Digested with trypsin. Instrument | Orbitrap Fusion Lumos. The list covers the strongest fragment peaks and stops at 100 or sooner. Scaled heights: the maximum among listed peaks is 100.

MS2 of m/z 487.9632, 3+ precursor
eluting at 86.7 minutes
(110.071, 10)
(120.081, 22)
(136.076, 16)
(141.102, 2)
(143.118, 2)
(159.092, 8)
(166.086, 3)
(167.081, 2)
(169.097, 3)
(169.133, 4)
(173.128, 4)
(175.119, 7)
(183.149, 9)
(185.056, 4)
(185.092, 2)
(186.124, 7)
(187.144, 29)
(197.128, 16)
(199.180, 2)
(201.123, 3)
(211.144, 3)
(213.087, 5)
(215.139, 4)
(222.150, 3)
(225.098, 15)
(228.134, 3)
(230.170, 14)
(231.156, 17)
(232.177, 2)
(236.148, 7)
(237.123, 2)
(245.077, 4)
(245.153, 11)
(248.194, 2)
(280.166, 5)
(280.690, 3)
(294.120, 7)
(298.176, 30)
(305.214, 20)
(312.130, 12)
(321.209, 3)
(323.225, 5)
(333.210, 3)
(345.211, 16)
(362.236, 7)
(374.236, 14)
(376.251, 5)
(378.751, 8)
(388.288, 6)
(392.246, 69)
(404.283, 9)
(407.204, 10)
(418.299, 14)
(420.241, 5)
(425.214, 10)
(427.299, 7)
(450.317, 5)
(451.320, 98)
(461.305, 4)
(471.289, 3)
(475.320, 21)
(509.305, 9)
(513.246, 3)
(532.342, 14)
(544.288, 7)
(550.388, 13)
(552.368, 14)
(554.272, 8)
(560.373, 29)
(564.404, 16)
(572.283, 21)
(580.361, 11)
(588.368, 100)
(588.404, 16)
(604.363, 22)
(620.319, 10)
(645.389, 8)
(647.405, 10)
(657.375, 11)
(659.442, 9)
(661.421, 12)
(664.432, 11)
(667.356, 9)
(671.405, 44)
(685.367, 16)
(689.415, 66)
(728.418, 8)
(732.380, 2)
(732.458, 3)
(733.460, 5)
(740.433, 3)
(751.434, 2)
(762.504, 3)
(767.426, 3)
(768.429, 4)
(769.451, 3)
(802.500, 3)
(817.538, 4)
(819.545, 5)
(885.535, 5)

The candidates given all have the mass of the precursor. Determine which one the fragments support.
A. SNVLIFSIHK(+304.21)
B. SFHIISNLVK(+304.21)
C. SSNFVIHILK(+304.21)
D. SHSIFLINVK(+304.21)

D. Number of matched b and y ions: 2 for A, 3 for B, 2 for C and 8 for D.

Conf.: high, 99%
What each peak is: y1 = 451.320; y2 = 550.388; y3 = 664.432; b2 = 225.098; b3 = 312.130; b4 = 425.214; b5 = 572.283; b6 = 685.367; y3-NH3 = 647.405; b3-H2O = 294.120; b4-H2O = 407.204; b5-H2O = 554.272; b6-H2O = 667.356; a5 = 544.288; a6 = 657.375; imm H = 110.071; imm F = 120.081; intact tag = 305.214